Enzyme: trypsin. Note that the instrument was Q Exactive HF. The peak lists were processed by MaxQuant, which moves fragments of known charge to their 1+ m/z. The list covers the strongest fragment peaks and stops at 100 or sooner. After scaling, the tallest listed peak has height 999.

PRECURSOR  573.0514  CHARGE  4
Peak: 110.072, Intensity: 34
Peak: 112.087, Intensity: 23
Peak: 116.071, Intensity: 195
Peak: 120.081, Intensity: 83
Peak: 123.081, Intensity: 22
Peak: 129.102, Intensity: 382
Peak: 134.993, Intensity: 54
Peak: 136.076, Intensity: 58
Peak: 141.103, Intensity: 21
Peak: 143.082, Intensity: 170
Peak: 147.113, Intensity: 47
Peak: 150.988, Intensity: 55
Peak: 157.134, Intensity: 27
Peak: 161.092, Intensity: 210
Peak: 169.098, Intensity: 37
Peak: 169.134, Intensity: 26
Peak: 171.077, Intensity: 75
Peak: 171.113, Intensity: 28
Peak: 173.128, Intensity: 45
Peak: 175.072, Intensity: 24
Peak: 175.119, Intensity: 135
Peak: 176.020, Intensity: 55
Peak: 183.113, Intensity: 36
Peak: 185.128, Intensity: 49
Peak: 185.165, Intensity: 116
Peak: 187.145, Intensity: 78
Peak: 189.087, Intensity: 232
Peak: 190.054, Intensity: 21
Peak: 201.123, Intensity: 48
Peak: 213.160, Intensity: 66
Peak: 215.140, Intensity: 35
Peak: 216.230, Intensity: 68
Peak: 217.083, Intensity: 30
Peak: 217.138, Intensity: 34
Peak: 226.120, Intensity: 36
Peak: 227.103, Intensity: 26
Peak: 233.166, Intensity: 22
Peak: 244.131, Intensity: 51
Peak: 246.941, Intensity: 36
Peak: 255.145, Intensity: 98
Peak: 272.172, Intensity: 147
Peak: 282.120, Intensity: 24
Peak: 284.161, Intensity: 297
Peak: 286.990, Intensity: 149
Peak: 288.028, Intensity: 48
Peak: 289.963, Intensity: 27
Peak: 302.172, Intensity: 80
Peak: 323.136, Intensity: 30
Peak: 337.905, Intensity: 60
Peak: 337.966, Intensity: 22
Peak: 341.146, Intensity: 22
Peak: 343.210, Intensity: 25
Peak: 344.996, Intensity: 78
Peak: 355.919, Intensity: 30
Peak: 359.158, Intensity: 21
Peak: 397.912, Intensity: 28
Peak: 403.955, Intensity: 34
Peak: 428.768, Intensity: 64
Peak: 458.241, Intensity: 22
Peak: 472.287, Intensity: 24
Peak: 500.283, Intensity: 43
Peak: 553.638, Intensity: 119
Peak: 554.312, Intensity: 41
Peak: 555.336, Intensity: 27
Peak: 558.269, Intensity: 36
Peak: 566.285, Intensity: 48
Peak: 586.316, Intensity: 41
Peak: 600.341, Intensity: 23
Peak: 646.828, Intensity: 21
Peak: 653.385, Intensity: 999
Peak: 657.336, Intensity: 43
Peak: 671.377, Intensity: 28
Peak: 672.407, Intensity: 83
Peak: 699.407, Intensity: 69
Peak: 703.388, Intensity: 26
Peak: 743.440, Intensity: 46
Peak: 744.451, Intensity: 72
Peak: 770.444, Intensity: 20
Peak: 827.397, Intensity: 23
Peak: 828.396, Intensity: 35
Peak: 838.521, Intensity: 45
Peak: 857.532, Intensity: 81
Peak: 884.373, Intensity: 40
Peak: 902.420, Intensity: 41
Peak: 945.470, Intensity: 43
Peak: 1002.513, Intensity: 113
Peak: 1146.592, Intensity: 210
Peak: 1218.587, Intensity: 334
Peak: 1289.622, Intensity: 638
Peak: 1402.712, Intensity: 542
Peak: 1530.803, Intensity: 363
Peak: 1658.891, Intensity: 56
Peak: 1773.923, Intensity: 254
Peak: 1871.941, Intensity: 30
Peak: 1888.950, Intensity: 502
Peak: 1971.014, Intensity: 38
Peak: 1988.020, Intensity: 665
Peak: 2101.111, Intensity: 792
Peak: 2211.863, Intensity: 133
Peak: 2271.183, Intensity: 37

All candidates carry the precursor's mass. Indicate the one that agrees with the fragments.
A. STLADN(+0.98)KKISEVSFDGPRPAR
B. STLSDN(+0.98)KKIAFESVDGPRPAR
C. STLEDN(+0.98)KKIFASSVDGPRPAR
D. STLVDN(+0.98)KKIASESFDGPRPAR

STLVDN(+0.98)KKIASESFDGPRPAR, listed as D. Number of matched b and y ions: 9 for A, 7 for B, 8 for C and 18 for D.

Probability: 95%
Fragment annotation:
y6	653.385
y19	2101.111
y18	1988.020
y12	1289.622
y13	1402.712
y17	1888.950
y14	1530.803
y11	1218.587
b3-H2O	284.161
y16	1773.923
b2	189.087
a2	161.092
y1	175.119
y15³⁺	553.638
internal-LV-CO	185.165
y9	1002.513
imm(F)	120.081
b3	302.172
internal-TL-CO	187.145
b2-H2O	171.077
internal-LV	213.160
y15	1658.891
internal-N(+0.98)K	244.131
internal-IA	185.128
y10²⁺	566.285
internal-PA	169.098
internal-TL	215.140
internal-SE	217.083
y17-NH3	1871.941
internal-IA-CO	157.134
y3	343.210
imm(R-NH3)	112.087
y8²⁺	458.241
internal-DN(+0.98)K	359.158
internal-PA-CO	141.103